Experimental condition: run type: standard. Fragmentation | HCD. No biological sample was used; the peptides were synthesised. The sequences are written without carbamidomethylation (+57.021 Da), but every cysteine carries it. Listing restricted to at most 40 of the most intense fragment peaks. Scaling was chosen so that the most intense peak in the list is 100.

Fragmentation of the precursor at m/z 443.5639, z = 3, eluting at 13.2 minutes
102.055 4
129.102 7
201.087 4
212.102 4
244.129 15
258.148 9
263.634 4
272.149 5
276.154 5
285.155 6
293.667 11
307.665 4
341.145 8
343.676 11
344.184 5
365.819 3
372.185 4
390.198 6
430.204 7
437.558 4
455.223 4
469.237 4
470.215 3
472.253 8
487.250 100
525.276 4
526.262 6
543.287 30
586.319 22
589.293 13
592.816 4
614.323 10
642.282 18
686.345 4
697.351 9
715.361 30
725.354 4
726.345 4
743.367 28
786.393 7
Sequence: GSKAQAAEVPNEK
Confidence: 0.99
Also possible: n/a
Modifications: none; Formula: C55H93N17O21; Calculated mass: 1327.6732 Da; Precursor mass error: -2.5 ppm; Intensity explained: 82%; Observed mass: 1327.670 Da
Annotated peaks: immonium E at 102.06, y1-H2O at 129.10, AE internal at 201.09, PN internal at 212.10, y4^2 at 244.13, b6-NH3^2 at 263.63, b6^2 at 272.15, y2 at 276.15, y5^2 at 293.67, b7^2 at 307.67, PNE internal at 341.15, b8^2 at 372.19, y3 at 390.20, prec-H2O^3 at 437.56, b5-NH3 at 455.22, y4-H2O at 469.24, b5 at 472.25, y4 at 487.25, b6-H2O at 525.28, b6-NH3 at 526.26, b6 at 543.29, y5 at 586.32, y11^2 at 592.82, b7 at 614.32, y6-H2O at 697.35, y6 at 715.36, b8-H2O at 725.35, b8-NH3 at 726.35, b8 at 743.37, y7 at 786.39